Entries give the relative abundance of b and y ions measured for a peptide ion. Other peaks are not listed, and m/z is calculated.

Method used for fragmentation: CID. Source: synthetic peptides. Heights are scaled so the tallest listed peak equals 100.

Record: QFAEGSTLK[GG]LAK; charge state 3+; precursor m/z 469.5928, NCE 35
147.113	17	y1
166.121	2	y3^2
218.150	37	y2
276.134	9	b2
287.190	35	y4^2
331.234	53	y3
343.732	52	y5^2
347.171	6	b3
394.255	28	y6^2
437.771	40	y7^2
466.282	2	y8^2
476.214	2	b4
530.803	67	y9^2
533.235	11	b5
538.772	6	b9^2
566.322	100	y10^2
573.372	66	y4
595.314	7	b10^2
620.267	15	b6
630.833	27	b11^2
639.856	16	y11^2
686.456	38	y5
721.315	8	b7
787.504	9	y6
834.399	7	b8
1060.600	2	y9

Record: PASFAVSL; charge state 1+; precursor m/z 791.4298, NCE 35
256.129	4	b3
318.202	2	y3
403.198	6	b4
474.235	46	b5
536.308	4	y5
573.303	100	b6
623.340	2	y6
660.335	32	b7

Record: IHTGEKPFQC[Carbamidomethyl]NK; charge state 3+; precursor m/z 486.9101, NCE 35
251.150	26	b2
352.198	3	b3
397.187	10	y6^2
461.234	2	y7^2
554.266	16	y9^2
604.790	100	y10^2
656.809	3	b11^2
666.357	3	b6
673.320	3	y11^2
793.366	5	y6